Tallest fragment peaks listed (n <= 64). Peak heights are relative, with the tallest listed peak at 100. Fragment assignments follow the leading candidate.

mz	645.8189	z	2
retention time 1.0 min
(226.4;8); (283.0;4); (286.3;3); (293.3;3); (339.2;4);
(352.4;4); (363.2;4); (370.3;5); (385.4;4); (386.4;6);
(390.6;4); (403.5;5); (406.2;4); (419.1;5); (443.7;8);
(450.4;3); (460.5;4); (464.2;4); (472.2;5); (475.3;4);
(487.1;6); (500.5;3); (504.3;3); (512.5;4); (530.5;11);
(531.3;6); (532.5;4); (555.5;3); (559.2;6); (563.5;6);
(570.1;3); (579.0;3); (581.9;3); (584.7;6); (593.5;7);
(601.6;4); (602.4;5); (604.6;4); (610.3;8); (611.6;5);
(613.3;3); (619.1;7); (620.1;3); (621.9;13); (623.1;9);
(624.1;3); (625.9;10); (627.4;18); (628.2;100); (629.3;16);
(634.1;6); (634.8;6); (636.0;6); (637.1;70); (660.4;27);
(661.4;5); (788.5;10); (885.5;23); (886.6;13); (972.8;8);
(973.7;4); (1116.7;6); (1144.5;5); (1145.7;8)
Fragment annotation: 406.2 -> b5; 475.3 -> a6; 530.5 -> y11^2+; 563.5 -> y6; 613.3 -> b7-18; 637.1 -> p-18^2+; 660.4 -> y7; 661.4 -> y7 13C; 788.5 -> y8; 885.5 -> y9; 886.6 -> y9 13C
Assignment: SSGSSPKPSGSGQK
ID confidence: 99%
Elemental formula: C51H87N17O22
Calculated mass: 1289.6212 Da
Error: +1.6 ppm
Share of listed intensity explained: 31%
Cleavages seen: 5 of 13
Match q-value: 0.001
Observed mass: 1289.623 Da
Order not shown by the fragments: S1-G3, S9-K14

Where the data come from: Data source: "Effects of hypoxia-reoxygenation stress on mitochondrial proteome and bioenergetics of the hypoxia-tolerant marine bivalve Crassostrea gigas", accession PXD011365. Origin (species): Magallana gigas. The sample: material: gill mitochondria. For digestion, trypsin was used. Dissociation method: CID. Fragment tolerance: 0.5 m/z.